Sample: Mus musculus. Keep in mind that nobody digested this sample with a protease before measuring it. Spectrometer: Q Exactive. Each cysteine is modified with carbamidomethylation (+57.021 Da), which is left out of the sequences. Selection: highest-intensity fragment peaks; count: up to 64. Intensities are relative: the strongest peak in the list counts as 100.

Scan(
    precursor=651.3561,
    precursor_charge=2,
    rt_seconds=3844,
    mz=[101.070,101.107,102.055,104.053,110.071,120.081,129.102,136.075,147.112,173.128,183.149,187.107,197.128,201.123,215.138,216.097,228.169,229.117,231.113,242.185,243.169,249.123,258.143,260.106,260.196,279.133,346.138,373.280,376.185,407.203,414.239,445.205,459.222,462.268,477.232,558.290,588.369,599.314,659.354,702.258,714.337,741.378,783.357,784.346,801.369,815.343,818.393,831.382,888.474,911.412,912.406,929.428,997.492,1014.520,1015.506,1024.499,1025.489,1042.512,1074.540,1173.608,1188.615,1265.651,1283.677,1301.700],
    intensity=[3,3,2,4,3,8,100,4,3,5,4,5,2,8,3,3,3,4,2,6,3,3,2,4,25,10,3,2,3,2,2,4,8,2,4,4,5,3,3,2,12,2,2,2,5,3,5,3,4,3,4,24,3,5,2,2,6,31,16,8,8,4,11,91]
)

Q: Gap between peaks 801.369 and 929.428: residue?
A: The interval measures 128.059 and matches glutamine (Q), residue mass 128.059.

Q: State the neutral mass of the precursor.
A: Applying (m/z − 1.00728) × 2 yields 1300.698 Da.

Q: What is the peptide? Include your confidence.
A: KVGENADSQIKL (0.99)

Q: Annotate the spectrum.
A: 1301.700 p, 1042.512 b10, 260.196 y2, 929.428 b9, 1074.540 y10, 714.337 b7, 1173.608 y11, 242.185 y2-18, 1025.489 b10-17, 588.369 y5, 1014.520 a10, 801.369 b8, 888.474 y8, 912.406 b9-17, 243.169 y2-17, 228.169 b2, 101.070 imm(Q), 911.412 b9-18, 599.314 b6, 101.107 a1, 373.280 y3, 102.055 imm(E), 1024.499 b10-18, 784.346 b8-17, 783.357 b8-18

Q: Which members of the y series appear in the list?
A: y2, y3, y5, y8, y10 and y11.

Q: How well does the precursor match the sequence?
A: The deviation from the calculated m/z of 651.3566 is -0.8 ppm.

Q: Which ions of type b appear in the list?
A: b2, b6, b7, b8, b9 and b10.

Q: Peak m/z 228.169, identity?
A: At m/z 228.169 the ion is b2, which denotes the first 2 residues (KV), charge 1+.